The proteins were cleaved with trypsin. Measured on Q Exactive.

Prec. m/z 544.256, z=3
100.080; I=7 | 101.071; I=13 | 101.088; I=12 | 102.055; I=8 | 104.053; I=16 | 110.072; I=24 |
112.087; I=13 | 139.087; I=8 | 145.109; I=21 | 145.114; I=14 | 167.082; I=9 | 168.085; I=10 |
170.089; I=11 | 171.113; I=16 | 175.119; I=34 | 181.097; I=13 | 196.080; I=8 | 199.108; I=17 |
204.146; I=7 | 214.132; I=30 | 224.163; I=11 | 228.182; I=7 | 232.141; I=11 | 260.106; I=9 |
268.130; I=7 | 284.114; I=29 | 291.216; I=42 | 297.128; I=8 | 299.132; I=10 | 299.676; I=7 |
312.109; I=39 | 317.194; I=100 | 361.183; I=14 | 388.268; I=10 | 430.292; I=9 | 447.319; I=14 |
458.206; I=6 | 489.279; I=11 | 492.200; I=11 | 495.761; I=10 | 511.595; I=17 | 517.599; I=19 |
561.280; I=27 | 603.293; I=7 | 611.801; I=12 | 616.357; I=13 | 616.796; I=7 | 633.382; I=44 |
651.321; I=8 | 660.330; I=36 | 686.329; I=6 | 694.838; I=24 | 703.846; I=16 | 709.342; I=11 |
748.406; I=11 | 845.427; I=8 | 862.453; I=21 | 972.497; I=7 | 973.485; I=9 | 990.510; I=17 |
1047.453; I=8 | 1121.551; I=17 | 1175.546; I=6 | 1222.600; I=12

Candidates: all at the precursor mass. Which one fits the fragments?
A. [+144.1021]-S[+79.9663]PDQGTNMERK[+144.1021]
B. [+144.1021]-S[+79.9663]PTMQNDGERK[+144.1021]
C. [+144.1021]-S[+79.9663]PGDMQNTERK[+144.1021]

B, peptide [+144.1021]-S[+79.9663]PTMQNDGERK[+144.1021]. Matched fragment ions of the b and y series: 7 for A, 15 for B and 7 for C.

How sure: secure, 99%
Peak labels: 101.07 is imm Q | 102.06 is imm E | 104.05 is imm M | 112.09 is imm R-NH3 | 145.11 is intact tag | 171.11 is internal PT-CO | 181.10 is internal PT-H2O | 199.11 is internal PT | 224.16 is y2++ | 260.11 is internal MQ | 284.11 is a1 | 291.22 is y1 | 312.11 is b1 | 317.19 is y4++ | 430.29 is y2-NH3 | 447.32 is y2 | 458.21 is internal PTMQ | 492.20 is b3-H2O | 495.76 is y7++ | 511.60 is precursor-H3PO4+++ | 561.28 is y8++ | 603.29 is y9-NH3++ | 611.80 is y9++ | 616.36 is y4-NH3 | 633.38 is y4 | 651.32 is y10-H2O++ | 660.33 is y10++ | 748.41 is y5 | 845.43 is y6-NH3 | 862.45 is y6 | 972.50 is y7-H2O | 973.49 is y7-NH3 | 990.51 is y7 | 1121.55 is y8 | 1222.60 is y9